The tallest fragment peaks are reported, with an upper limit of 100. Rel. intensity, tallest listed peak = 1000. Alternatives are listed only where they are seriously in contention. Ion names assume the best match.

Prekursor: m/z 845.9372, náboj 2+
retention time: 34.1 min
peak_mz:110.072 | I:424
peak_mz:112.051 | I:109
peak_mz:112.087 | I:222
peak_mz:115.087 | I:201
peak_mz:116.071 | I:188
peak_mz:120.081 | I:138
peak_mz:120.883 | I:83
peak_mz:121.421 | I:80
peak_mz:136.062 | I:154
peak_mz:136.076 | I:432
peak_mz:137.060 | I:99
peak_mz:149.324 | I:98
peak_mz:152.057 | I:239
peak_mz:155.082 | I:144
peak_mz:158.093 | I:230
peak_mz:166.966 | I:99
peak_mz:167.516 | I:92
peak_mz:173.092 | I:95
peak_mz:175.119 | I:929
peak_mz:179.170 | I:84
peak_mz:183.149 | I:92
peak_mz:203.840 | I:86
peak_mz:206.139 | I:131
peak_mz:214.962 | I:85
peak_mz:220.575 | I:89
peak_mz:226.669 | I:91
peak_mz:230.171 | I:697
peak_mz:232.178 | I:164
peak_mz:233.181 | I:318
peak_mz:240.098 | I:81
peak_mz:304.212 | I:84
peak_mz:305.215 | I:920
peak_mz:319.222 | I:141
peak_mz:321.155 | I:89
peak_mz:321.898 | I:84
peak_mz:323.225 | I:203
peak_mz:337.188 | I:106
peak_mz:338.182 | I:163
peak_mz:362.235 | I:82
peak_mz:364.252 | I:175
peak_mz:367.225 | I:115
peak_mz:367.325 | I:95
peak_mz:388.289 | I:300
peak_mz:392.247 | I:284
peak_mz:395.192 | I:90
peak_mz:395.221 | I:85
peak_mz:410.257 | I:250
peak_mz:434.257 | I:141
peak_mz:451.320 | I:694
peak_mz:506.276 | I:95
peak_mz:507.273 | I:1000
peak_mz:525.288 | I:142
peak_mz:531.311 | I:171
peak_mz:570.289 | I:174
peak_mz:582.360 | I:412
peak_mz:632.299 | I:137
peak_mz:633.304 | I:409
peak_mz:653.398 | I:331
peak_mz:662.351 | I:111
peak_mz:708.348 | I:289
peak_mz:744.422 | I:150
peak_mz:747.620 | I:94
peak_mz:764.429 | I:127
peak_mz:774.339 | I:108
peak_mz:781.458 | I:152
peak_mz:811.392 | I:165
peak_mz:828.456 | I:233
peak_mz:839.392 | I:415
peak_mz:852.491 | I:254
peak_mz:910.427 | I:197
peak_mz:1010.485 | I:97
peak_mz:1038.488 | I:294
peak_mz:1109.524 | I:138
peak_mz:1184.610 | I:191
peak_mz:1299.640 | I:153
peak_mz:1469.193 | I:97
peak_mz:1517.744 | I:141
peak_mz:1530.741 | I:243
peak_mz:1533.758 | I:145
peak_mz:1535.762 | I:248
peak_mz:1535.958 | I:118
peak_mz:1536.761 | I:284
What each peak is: 451.32 = y1, 582.36 = y2, 653.40 = y3, 781.46 = y4, 852.49 = y5, 1184.61 = y8, 1299.64 = y9, 392.25 = b1, 507.27 = b2, 708.35 = b4, 839.39 = b5, 910.43 = b6, 1038.49 = b7, 1109.52 = b8, 764.43 = y4-NH3, 364.25 = a1, 811.39 = a5, 1010.49 = a7, 305.22 = tag ion
Interpretation: (tmtpro)-SN(deam)NSMAQAMK(tmtpro) (almost certain, 99%)
Modifications: a TMTpro tag on the N-terminus, deamidation on N2 and a TMTpro tag on K10; Error: -4.5 ppm; Matched intensity: 36%; Cleavages seen: 8 of 9; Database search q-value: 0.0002; Observed mass: 1689.860 Da; Stretches of unproven order: N3-S4

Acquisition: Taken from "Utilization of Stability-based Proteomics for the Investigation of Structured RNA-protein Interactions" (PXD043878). Organism of origin: Homo sapiens. Digest: trypsin. Fragmentation by HCD; spectra measured on Orbitrap Exploris 480.